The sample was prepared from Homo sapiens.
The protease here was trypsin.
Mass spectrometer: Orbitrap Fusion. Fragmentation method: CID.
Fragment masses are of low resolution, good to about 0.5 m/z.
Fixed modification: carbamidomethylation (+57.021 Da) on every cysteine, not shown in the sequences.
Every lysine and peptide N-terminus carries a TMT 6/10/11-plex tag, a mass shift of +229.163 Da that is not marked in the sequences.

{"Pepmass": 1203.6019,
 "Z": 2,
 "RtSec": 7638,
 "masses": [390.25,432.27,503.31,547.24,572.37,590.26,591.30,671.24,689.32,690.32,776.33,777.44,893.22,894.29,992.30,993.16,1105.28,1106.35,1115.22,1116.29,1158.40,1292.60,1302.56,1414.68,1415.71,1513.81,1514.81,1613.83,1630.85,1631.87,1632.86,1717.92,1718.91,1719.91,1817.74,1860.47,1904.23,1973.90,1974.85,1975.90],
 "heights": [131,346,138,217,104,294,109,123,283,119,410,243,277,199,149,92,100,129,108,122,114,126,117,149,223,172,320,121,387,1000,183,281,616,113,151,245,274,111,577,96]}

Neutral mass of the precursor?
The neutral mass is 2405.189 Da, from (m/z − 1.00728) × 2.

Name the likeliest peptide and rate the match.
CLSVSPGGQWLVSGSDDGSLR
Probability: 0.99

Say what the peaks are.
1974.85 b(17)
776.33 b(5)
1630.85 y(16)
432.27 y(4)
590.26 b(3)
689.32 b(4)
1717.92 y(17)
893.22 y(9)
777.44 b(5) iso1
547.24 y(5)
894.29 y(9) iso1
1513.81 b(12)
1414.68 b(11)
992.30 y(10)
503.31 b(2)
390.25 b(1)
671.24 b(4)-H2O
1613.83 y(16)-NH3
690.32 b(4) iso1
591.30 b(3) iso1
572.37 b(3)-H2O
1105.28 y(11)
1975.90 b(17) iso1
993.16 y(10) iso1

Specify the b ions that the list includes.
b1, b2, b3, b4, b5, b11, b12 and b17.

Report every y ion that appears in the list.
y4, y5, y9, y10, y11, y16 and y17.

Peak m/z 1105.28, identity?
The identity of the m/z 1105.28 peak is y(11): the last 11 residues (LVSGSDDGSLR), charge 1+.